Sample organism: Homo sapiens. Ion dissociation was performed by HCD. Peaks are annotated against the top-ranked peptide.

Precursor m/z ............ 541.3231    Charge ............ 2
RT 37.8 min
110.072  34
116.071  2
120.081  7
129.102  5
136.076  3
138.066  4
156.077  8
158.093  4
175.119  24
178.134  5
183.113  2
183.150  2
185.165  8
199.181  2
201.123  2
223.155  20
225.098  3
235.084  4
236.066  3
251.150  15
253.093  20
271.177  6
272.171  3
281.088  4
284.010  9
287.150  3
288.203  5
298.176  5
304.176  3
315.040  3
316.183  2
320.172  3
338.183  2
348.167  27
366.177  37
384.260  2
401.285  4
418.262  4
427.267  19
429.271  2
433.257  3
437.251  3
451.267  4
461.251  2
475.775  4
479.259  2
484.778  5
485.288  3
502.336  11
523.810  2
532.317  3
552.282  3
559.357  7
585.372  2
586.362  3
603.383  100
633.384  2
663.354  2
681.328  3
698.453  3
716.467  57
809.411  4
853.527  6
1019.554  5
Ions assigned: 175.12 y1+ | 288.20 y2+ | 401.29 y3+ | 502.34 y4+ | 603.38 y5+ | 716.47 y6+ | 853.53 y7+ | 427.27 y7++ | 484.78 y8++ | 366.18 b3+ | 479.26 b4+ | 158.09 y1-NH3+ | 271.18 y2-NH3+ | 384.26 y3-NH3+ | 585.37 y5-H2O+ | 586.36 y5-NH3+ | 698.45 y6-H2O+ | 418.26 y7-H2O++ | 475.78 y8-H2O++ | 348.17 b3-H2O+ | 461.25 b4-H2O+ | 201.12 a2+ | 338.18 a3+ | 451.27 a4+ | 532.32 prec-H2O++ | 223.16 int(HI-CO) | 225.10 int(DH-CO) | 251.15 int(HI) | 253.09 int(DH) | 429.27 int(ITTL) | 110.07 immonium H
Rank 1: LDHITTLLR
Est. probability: 99%
Modifications: none
Precursor error: +2.3 ppm
Share of listed intensity explained: 77%
Bond coverage: 8 of 8
Protein match: Phenylethanolamine N-methyltransferase (PNMT, P11086)
Location: 198-206
Species: Homo sapiens
Precursor neutral mass: 1080.632 Da